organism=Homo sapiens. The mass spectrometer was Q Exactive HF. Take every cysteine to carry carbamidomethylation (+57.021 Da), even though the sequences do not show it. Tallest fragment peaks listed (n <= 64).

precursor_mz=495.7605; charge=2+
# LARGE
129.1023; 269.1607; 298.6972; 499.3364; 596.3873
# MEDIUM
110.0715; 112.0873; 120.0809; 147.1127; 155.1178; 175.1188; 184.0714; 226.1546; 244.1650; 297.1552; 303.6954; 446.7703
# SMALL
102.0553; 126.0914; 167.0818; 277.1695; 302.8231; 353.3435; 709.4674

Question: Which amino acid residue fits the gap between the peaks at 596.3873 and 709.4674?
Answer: The spacing comes out at 113.0801. That corresponds to leucine or isoleucine (L/I), residue mass 113.0841.

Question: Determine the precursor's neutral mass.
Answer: With 1.00728 as the proton mass, (m/z − 1.00728) × 2 = 989.506 Da.

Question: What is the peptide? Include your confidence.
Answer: GGS[+79.9663]LPPVKR
Estimated probability: 99%

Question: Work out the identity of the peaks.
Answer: [(175.12, "y1"), (499.34, "y4"), (596.39, "y5"), (298.70, "y5 2+"), (709.47, "y6"), (184.07, "b3-H3PO4"), (297.16, "b4-H3PO4"), (446.77, "p-H3PO4 2+"), (112.09, "imm. R-NH3")]

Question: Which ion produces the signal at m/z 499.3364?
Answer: The ion y4 accounts for m/z 499.3364: the last 4 residues (PVKR), charge 1+.

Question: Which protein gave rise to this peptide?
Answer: Metastasis-associated protein MTA1 (MTA1, Q13330), residues 637 to 645.

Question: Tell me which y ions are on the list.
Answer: y1, y4, y5 and y6.